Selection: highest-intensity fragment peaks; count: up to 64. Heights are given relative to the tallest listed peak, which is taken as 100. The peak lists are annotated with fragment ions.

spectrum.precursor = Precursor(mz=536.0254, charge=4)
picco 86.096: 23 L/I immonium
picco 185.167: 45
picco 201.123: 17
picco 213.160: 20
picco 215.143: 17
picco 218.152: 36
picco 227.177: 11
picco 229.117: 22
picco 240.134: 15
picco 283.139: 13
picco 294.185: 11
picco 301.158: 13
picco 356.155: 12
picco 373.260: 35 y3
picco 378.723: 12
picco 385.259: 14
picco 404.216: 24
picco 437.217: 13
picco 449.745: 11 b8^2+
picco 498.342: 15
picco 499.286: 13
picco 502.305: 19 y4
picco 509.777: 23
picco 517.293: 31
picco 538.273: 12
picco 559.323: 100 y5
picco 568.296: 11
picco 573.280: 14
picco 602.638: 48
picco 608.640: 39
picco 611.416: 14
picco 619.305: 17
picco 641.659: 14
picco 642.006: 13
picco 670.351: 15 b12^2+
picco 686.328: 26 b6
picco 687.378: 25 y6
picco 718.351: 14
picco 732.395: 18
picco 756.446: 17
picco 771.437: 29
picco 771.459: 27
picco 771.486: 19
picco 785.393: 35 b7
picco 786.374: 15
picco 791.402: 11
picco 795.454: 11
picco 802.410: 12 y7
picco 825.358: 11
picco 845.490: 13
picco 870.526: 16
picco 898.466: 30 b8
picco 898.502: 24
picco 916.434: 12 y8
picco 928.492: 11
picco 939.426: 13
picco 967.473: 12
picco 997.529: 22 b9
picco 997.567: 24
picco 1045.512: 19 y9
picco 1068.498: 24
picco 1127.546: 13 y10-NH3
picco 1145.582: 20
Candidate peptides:
  MAKPEEVLVVENDQGEVVR (confidence 0.99)
Formula: C91H153N25O32S
Monoisotopic mass: 2140.0834 Da
Protein: Exportin-1 (XPO1, O14980)
Protein positions: 424-442
Taxon: Homo sapiens
Order taken from the database: M1-E6, V17-R19

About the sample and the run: Organism: Homo sapiens. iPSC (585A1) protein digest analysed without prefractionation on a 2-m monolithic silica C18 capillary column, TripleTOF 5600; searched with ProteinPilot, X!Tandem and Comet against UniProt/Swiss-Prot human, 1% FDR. Experimental condition: strain: 585A1 induced pluripotent stem cell line; material: cells. Proteolysis: trypsin. Run on TripleTOF 5600.